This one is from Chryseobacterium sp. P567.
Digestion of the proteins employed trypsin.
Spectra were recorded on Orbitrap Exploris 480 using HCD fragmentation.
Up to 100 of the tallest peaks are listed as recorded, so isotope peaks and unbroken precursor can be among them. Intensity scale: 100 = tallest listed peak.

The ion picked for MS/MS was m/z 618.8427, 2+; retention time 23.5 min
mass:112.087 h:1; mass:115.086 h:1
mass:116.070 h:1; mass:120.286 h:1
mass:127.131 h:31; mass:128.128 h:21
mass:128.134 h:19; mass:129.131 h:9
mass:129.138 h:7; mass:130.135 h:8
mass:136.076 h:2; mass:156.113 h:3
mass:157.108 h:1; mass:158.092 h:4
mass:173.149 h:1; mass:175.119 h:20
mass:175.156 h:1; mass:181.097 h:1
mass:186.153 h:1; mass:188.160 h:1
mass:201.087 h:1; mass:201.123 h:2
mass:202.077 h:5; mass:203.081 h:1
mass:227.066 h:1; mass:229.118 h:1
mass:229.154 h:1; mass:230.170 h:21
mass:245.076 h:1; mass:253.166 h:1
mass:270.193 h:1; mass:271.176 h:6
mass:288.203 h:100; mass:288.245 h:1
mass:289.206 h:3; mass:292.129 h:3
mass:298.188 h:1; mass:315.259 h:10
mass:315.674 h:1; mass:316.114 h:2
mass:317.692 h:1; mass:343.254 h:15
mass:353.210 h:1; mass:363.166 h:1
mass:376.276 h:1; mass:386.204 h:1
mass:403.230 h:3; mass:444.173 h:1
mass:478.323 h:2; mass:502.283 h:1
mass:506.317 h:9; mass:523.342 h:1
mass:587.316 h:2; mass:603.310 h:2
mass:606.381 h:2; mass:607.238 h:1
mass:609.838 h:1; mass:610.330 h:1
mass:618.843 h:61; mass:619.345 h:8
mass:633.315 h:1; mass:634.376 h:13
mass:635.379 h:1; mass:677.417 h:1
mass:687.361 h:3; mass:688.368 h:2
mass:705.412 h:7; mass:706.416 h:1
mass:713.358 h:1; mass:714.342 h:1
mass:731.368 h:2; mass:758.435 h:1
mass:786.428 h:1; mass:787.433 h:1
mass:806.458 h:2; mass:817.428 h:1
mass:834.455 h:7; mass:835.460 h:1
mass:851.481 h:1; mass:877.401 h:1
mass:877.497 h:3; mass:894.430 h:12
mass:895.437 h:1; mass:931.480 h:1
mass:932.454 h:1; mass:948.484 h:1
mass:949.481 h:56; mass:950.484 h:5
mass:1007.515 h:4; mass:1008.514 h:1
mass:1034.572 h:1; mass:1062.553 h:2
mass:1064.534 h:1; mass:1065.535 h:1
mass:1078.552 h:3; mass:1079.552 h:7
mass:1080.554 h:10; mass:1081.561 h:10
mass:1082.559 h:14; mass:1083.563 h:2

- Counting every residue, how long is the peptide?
  The peptide has 8 residues.

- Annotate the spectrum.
  y1 = 175.119; y2 = 288.203; y3 = 403.230; y5 = 603.310; y6 = 731.368; y7 = 894.430; b1 = 343.254; b2 = 506.317; b3 = 634.376; b4 = 705.412; b5 = 834.455; b6 = 949.481; y1-H2O = 157.108; y1-NH3 = 158.092; y2-H2O = 270.193; y2-NH3 = 271.176; y3-NH3 = 386.204; y6-H2O = 713.358; y6-NH3 = 714.342; y7-NH3 = 877.401; b5-NH3 = 817.428; b6-H2O = 931.480; b6-NH3 = 932.454; a1 = 315.259; a2 = 478.323; a3 = 606.381; a4 = 677.417; a5 = 806.458; prec-H2O 2+ = 609.838; prec-NH3 2+ = 610.330; prec 2+ = 618.843; int AE = 201.087; int DI-CO = 201.123; int ED-H2O = 227.066; int DI = 229.118; int ED = 245.076; int YQ = 292.129; int AED = 316.114; int YQA = 363.166; int QAED = 444.173; imm(R-NH3) = 112.087; imm(Y) = 136.076; tag ion = 230.170; reporter ion = 127.131; reporter ion = 128.128; reporter ion = 128.134; reporter ion = 129.131; reporter ion = 129.138; reporter ion = 130.135; y2 13C = 289.206; prec 2+ 13C = 619.345; b3 13C = 635.379; b4 13C = 706.416; b5 13C = 835.460; y7 13C = 895.437; b6 13C = 950.484

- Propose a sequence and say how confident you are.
  [TMT6plex]-IYQAEDIR (prob. 0.99)

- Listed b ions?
  b1, b2, b3, b4, b5 and b6.

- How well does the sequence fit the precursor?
  The theoretical m/z is 618.8429, which gives an error of -0.4 ppm.

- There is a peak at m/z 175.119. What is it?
  The signal at m/z 175.119 corresponds to y1, namely the last residue (R), charge 1+.